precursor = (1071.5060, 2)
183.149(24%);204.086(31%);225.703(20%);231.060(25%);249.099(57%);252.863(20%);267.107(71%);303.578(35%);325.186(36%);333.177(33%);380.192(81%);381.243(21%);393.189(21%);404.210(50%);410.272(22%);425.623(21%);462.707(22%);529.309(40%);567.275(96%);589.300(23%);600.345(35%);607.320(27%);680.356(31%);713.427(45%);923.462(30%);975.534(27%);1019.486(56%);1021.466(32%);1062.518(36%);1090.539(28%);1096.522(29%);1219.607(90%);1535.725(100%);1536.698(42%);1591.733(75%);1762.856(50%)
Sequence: EHINLGC[Propionamide]DVDFDIAGPSIR, probability 90%
Modifications: propionamide on C7 | Precursor mass error: -11.1 ppm | Bonds covered: 8 of 18 | Source protein: Non-selective voltage-gated ion channel VDAC1 (VDAC1, P45879) | Protein positions: 121-139 | Species: Bos taurus | Observed mass: 2140.997 Da
Fragment annotation:
529.309,y5
600.345,y6
713.427,y7
975.534,y9
1090.539,y10
1535.725,y14
1762.856,y16
267.107,b2
380.192,b3
607.320,b5
249.099,b2-H2O
589.300,b5-H2O
1062.518,parent-H2O^2+

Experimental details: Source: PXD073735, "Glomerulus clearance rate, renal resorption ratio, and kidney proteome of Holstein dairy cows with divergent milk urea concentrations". Sample species: Bos taurus. Conditions of this sample: strain: German Holstein; material: kidney cortex and medulla; medium: total mixed ration, 15% crude protein. Protein digestion was performed with trypsin. The instrument in this experiment was Q Exactive HF.